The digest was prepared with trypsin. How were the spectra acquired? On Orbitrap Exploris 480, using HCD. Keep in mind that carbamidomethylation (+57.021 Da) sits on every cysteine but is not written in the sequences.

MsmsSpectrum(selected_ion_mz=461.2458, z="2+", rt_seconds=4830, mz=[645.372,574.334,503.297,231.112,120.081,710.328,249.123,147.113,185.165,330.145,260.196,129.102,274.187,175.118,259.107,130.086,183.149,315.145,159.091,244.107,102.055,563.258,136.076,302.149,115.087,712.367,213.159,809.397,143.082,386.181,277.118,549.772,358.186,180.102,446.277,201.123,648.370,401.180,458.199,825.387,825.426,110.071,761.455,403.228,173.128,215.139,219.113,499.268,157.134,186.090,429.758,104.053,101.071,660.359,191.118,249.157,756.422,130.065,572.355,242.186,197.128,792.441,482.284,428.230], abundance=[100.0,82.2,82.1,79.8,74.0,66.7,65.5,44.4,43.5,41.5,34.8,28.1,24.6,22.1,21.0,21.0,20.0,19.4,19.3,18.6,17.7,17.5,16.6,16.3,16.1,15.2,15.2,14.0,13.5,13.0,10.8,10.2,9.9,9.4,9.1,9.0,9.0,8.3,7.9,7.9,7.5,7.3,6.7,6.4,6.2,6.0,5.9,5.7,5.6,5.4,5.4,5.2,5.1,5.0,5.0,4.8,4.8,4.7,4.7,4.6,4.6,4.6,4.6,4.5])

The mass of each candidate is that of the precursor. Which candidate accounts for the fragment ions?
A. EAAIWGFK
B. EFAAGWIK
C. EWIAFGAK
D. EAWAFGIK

Choice B (EFAAGWIK). Matching b and y ions: 2 for A, 8 for B, 2 for C and 4 for D.

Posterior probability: 99%
Fragment matches:
- 645.372: y6
- 574.334: y5
- 503.297: y4
- 120.081: immonium F
- 249.123: a2
- 147.113: y1
- 330.145: b3-H2O
- 260.196: y2
- 129.102: y1-H2O
- 259.107: b2-H2O
- 130.086: y1-NH3
- 315.145: int AGW
- 159.091: immonium W
- 244.107: int GW
- 102.055: a1
- 115.087: int AA-CO
- 143.082: int AA
- 386.181: int AAGW
- 277.118: b2
- 446.277: y3
- 401.180: b4-H2O
- 458.199: b5-H2O
- 219.113: int FA
- 191.118: int FA-CO
- 242.186: y2-H2O
- 792.441: y7
- 428.230: int AGWI